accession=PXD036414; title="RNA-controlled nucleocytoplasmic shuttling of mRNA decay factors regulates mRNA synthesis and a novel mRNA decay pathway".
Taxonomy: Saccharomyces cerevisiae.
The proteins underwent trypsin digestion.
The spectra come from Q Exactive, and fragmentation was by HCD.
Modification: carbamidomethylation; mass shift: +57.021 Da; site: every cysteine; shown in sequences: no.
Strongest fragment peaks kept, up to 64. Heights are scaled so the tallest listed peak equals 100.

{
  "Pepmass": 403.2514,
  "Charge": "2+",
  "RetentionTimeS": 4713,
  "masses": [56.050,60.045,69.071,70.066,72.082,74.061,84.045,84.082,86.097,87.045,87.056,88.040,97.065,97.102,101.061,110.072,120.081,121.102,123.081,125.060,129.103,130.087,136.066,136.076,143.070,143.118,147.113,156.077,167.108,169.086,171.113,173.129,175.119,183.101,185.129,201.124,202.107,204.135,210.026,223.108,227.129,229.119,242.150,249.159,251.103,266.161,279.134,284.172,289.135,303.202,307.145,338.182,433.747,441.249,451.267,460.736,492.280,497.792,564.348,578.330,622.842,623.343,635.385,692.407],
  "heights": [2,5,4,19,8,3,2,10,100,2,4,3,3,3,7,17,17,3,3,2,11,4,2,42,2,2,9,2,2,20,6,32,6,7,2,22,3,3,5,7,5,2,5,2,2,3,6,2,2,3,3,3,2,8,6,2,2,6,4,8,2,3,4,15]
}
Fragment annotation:
* 175.12 = y1 +R
* 338.18 = y2 +Y
* 451.27 = y3 +L
* 564.35 = y4 +L
* 635.39 = y5 +A
* 692.41 = y6 +G
* 171.11 = b2 +IG
* 242.15 = b3 +A
* 143.12 = a2
* 86.10 = imm(L/I)
* 136.08 = imm(Y)
ID: IGALLYR (confidence 99%)
Mods: none
Molecular formula: C38H64N10O9
Mass error: +3.1 ppm
Cleavages seen: 6 of 6
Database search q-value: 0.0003
Measured neutral mass: 804.488 Da
Order not fixed by the main ion series: none